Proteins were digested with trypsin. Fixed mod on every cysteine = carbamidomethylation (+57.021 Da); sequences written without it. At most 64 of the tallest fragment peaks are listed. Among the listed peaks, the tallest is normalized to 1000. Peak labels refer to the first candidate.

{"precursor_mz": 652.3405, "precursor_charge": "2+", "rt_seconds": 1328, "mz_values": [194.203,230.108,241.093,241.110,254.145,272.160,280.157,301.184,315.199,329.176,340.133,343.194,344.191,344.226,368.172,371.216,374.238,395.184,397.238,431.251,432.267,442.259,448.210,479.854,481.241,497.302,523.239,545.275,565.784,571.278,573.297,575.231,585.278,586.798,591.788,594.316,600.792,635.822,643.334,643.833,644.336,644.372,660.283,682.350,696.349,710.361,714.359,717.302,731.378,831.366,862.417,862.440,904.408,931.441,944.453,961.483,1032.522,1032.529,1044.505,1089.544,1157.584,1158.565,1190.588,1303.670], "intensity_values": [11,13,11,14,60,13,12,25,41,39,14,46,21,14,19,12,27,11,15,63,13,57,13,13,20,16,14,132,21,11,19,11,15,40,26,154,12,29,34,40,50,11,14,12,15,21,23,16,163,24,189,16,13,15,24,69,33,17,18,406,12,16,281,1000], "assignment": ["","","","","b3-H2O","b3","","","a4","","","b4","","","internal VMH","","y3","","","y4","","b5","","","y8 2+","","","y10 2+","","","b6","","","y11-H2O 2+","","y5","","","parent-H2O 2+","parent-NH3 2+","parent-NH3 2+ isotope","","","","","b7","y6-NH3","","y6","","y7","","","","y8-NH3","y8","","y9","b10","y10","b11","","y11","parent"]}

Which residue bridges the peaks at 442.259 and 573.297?
The residue matching the gap of 131.038 is methionine (M), residue mass 131.040.

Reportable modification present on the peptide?
Negative.

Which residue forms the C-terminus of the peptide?
K, that is, lysine.

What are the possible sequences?
LTGAVMHYGNLK
Estimated confidence: near certain
Could also be: nothing close

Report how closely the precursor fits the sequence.
The m/z calculates to 652.3450, so the error is -6.9 ppm.